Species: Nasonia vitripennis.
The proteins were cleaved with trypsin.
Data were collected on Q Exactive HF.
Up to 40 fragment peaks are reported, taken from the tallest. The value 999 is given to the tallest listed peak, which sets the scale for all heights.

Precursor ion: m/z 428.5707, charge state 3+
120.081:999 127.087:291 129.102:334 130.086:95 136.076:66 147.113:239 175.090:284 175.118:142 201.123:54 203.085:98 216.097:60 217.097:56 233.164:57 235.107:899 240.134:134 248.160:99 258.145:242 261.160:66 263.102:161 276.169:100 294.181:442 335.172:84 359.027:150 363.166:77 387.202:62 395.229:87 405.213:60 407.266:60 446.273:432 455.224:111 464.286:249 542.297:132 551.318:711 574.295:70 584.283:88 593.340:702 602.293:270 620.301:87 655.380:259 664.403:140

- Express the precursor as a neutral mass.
  A neutral mass of 1282.690 Da follows from (m/z − 1.00728) × 3.

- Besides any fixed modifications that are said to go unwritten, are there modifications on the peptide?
  The answer is no.

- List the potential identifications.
    EKTGGFLSGIFK | confident

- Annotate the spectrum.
  120.081 -> imm(F), 129.102 -> y1-H2O, 130.086 -> y1-NH3, 147.113 -> y1, 201.123 -> internal LS, 216.097 -> internal TGG, 233.164 -> internal FL-CO, 240.134 -> b2-H2O, 258.145 -> b2, 261.160 -> internal FL, 276.169 -> y2-H2O, 294.181 -> y2, 363.166 -> internal TGGF, 405.213 -> internal GFLS, 407.266 -> y3, 446.273 -> y4-H2O, 455.224 -> b5-H2O, 464.286 -> y4, 551.318 -> y5, 602.293 -> b6-H2O, 620.301 -> b6, 664.403 -> y6